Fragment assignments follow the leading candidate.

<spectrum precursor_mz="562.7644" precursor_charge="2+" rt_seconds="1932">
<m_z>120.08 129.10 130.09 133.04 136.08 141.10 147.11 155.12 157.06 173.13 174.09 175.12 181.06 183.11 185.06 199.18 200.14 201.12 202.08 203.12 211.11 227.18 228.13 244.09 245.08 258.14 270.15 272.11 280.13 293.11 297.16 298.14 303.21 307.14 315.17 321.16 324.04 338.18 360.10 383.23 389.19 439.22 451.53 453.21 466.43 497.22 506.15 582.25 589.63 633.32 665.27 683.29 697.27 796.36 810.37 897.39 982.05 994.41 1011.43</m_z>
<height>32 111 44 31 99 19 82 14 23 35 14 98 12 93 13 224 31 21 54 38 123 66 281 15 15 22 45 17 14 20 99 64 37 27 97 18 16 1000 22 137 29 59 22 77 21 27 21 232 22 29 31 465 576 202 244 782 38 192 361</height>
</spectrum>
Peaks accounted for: {"175.12": "y1 +R", "338.18": "y2 +Y", "453.21": "y3 +D", "582.25": "y4 +E", "697.27": "y5 +D", "810.37": "y6 +L", "897.39": "y7 +S", "1011.43": "y8 +N", "228.13": "b2 +IN", "315.17": "b3 +S", "321.16": "y2-NH3", "994.41": "y8-NH3", "497.22": "y8-H2O++", "211.11": "b2-NH3", "297.16": "b3-H2O", "298.14": "b3-NH3", "200.14": "a2", "173.13": "internal SL-CO", "174.09": "internal NS-CO", "183.11": "internal SL-H2O", "201.12": "internal SL", "202.08": "internal NS", "245.08": "internal DE", "360.10": "internal DED", "136.08": "Y immonium"}
ID: INSLDEDYR (high)
Formula: C47H73N13O19
Calculated mass: 1123.5146 Da
Mass error: -0.3 ppm
Matched intensity: 70%
Bond coverage: 8 of 8
Source protein: Palmitoyltransferase (PF3D7_0303400, O97224)
Residues: 418-426
Taxon: Plasmodium falciparum
Precursor neutral mass: 1123.514 Da
Residues the ladder does not order: none

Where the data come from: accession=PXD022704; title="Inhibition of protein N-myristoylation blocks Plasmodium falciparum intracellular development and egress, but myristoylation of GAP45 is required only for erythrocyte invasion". The sample material stems from Plasmodium falciparum 3D7. Experimental condition: strain: 3D7; material: schizont-stage parasites (saponin-lysed infected erythrocytes); treatment: vehicle (DMSO); time: 11 hours labelling, 34 to 45 hours post-invasion; medium: RPMI 1640 with Albumax II; extract: YnMyr-labelled proteins, neutravidin enriched. Enzymatic digestion was performed using trypsin. The experiment used Q Exactive as its mass spectrometer.